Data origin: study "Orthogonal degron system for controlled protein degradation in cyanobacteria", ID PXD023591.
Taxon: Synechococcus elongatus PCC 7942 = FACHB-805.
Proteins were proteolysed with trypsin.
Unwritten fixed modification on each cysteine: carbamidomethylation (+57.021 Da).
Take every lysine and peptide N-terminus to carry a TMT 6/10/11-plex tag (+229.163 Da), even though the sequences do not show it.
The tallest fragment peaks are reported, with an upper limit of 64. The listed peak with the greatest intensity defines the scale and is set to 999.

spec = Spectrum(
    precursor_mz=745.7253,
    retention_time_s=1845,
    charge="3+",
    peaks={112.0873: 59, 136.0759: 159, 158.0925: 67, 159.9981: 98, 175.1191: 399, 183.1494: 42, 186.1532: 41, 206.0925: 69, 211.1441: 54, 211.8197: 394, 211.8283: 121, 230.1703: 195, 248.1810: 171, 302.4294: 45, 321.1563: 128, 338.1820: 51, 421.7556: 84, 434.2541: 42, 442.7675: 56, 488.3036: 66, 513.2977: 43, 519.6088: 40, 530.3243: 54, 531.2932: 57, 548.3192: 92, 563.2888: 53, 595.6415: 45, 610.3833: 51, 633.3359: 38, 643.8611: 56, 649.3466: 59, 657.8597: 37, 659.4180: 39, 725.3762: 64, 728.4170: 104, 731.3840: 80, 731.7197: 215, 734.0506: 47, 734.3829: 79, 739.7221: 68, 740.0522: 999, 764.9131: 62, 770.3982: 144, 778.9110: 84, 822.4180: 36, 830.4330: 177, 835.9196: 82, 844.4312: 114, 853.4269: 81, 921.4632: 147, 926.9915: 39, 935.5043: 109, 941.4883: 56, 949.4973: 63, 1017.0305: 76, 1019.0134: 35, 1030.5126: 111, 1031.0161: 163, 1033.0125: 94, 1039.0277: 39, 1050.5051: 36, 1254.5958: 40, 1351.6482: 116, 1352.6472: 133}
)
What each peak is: 175.1191 is y1 +R | 338.1820 is y2 +Y | 548.3192 is y4 +PL | 921.4632 is y8 | 1050.5051 is y9 +E | 1254.5958 is y11 +GF | 1351.6482 is y12 +P | 853.4269 is y15++ +PTR | 530.3243 is b3 +SGR | 442.7675 is b6++ +PTR | 657.8597 is b10++ | 778.9110 is b13++ +GGQ | 844.4312 is b14++ +M | 949.4973 is b16++ +PL | 158.0925 is y1-NH3 | 321.1563 is y2-NH3 | 531.2932 is y4-NH3 | 513.2977 is b3-NH3 | 434.2541 is b6-NH3++ | 649.3466 is b10-NH3++ | 770.3982 is b13-NH3++ | 835.9196 is b14-NH3++ | 739.7221 is precursor-H2O+++ | 740.0522 is precursor-NH3+++ | 183.1494 is int PL-CO | 211.1441 is int PL | 112.0873 is immonium R-NH3 | 136.0759 is immonium Y | 230.1703 is cleaved tag | 1352.6472 is y12 M+1
Putative peptide: SGRPTRPGFEGGQMPLYR - near certain, 99%
Mods: only the fixed ones | Formula: C95[13C]4H156N29[15N]O27S | Calculated mass: 2234.1581 Da | Precursor mass error: -1.8 ppm | Explained intensity: 55% | From protein: Large ribosomal subunit protein uL15 (rplO, P31160) | Species: Synechococcus elongatus